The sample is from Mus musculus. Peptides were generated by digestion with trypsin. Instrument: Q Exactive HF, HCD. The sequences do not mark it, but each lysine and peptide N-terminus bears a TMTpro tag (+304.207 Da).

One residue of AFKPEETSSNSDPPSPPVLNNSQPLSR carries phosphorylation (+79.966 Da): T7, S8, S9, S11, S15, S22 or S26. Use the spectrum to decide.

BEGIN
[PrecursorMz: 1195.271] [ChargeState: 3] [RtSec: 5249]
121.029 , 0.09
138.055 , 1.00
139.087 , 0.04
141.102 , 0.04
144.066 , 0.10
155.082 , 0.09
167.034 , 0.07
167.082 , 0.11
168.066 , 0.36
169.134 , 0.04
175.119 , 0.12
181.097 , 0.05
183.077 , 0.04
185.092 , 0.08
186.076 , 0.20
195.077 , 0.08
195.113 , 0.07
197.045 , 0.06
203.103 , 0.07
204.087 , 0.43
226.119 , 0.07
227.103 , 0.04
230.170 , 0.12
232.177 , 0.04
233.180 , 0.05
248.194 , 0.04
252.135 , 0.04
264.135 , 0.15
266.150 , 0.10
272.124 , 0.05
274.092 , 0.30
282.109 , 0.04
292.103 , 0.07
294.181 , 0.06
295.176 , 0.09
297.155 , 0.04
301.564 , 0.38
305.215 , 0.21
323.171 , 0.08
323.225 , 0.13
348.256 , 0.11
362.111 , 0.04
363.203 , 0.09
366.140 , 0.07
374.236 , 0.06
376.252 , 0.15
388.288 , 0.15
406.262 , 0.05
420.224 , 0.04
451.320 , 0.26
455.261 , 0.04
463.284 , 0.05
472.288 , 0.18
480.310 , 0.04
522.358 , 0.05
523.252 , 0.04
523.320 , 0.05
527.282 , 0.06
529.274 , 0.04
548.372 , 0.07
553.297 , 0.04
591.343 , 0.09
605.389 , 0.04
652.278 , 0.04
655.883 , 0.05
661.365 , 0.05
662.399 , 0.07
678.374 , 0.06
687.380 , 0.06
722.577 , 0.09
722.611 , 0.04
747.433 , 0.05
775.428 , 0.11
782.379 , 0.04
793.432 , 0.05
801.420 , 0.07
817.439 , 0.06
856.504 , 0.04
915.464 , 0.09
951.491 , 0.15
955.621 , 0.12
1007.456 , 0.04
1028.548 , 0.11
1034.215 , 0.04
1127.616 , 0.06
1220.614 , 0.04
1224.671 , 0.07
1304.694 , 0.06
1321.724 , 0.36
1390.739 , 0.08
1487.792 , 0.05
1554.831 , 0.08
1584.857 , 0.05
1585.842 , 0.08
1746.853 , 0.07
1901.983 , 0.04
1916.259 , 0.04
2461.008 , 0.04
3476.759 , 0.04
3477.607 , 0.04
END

What is seen for b12²⁺ at 951.491 and b12 at 1901.983 fits S15 and does not fit S11. The ion evidence from b12²⁺ at 951.491 and b12 at 1901.983 matches a modified S15 and not a modification on S9. Fits S15, not S8: b12²⁺ at 951.491 and b12 at 1901.983. The site turns out to be S15: AFKPEETSSNSDPPS(+79.97)PPVLNNSQPLSR.

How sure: 99%
What each peak is: 175.12 [y1], 472.29 [y4], 687.38 [y6], 801.42 [y7], 915.46 [y8], 1028.55 [y9], 1127.62 [y10], 1224.67 [y11], 1321.72 [y12], 661.37 [y12²⁺], 376.25 [b1], 523.32 [b2], 955.62 [b3], 655.88 [b6²⁺], 793.43 [b9²⁺], 1901.98 [b12], 951.49 [b12²⁺], 455.26 [y4-NH3], 1304.69 [y12-NH3], 1390.74 [y13-H3PO4], 1487.79 [y14-H3PO4], 1584.86 [y15-H3PO4], 348.26 [a1], 294.18 [internal PPV], 362.11 [internal PPS(+79.97)], 305.22 [cleaved tag]